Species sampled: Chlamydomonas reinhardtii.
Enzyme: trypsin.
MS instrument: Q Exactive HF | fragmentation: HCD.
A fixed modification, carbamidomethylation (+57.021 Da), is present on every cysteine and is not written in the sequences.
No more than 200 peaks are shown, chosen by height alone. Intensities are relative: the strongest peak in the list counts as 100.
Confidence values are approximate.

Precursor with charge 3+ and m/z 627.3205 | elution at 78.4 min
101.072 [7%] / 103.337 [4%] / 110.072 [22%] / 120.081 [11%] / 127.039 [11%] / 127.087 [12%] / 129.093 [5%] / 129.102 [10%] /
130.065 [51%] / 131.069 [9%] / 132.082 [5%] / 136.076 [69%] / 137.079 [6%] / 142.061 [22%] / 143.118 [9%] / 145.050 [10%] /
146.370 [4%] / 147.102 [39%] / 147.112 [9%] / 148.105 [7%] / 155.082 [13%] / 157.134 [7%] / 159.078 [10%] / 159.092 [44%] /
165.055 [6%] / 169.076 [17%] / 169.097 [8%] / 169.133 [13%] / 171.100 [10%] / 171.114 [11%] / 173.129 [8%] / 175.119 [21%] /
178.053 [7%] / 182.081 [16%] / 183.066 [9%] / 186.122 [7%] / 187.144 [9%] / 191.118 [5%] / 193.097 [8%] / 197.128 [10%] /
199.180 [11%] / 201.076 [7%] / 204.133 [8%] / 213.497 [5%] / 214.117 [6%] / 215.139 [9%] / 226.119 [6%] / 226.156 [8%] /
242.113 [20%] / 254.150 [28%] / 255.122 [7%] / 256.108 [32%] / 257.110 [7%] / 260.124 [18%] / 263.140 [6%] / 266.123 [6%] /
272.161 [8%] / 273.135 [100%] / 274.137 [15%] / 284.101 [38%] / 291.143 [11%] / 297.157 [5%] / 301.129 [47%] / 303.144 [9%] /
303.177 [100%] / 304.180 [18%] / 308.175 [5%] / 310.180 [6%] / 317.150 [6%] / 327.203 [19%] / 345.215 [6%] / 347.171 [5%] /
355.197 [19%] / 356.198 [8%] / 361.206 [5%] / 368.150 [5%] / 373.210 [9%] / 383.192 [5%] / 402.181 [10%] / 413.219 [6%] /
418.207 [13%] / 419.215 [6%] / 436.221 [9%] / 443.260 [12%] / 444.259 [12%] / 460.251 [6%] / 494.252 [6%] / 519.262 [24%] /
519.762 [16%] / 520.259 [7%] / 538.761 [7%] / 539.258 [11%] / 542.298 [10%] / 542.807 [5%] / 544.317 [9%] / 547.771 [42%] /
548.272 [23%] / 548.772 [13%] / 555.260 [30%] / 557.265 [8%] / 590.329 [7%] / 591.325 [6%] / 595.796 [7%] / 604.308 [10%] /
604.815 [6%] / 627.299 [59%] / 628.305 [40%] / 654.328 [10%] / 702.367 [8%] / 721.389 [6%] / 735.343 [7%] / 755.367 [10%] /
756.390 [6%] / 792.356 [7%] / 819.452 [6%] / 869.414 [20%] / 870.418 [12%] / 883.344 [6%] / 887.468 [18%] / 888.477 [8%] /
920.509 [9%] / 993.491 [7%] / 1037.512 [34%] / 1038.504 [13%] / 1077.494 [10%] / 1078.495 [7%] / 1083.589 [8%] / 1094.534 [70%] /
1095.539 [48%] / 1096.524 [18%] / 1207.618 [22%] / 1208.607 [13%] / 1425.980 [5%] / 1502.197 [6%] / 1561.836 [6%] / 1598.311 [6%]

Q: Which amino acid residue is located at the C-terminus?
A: R = arginine.

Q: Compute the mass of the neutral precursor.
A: Subtract 1.00728 from the m/z and multiply the result by 3: 1878.940 Da.

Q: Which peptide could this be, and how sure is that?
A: {"NWTGTIIGPANTVHDQR": "99%"}

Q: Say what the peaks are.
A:
101.072	immonium Q
110.072	immonium H
127.087	int GP-CO
143.118	int IG-CO
155.082	int GP
159.078	int TG
159.092	immonium W
169.097	int PA
171.114	int IG
175.119	y1
187.144	int TI-CO
197.128	int TI-H2O
215.139	int TI
226.119	int GPA
242.113	int TGT-H2O
254.150	int GTI-H2O
260.124	int TGT
272.161	int GTI
273.135	a2
274.137	a2 isotope
284.101	b2-NH3
301.129	b2
303.177	y2
304.180	y2 isotope
373.210	int TGTI
402.181	b3
418.207	y3
519.262	y9++
519.762	y9++ isotope
520.259	y9++ 2nd isotope
538.761	y10-H2O++
539.258	y10-NH3++
547.771	y10++
548.272	y10++ isotope
548.772	y10++ 2nd isotope
555.260	y4
595.796	y11-NH3++
604.308	y11++
604.815	y11++ isotope
654.328	y5
702.367	y13-H2O++
755.367	y6
869.414	y7
870.418	y7 isotope
1037.512	y9
1077.494	y10-NH3
1078.495	y10-NH3 isotope
1094.534	y10
1095.539	y10 isotope
1207.618	y11
1208.607	b12-H2O
1561.836	y15-H2O

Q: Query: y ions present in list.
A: y1, y2, y3, y4, y5, y6, y7, y9, y10 and y11.

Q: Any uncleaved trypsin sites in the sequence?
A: None present.

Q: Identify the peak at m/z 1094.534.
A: At m/z 1094.534: y10, corresponding to the last 10 residues (GPANTVHDQR), charge 1+.

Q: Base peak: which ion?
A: m/z 303.177 corresponds to y2, i.e. the last 2 residues (QR), charge 1+.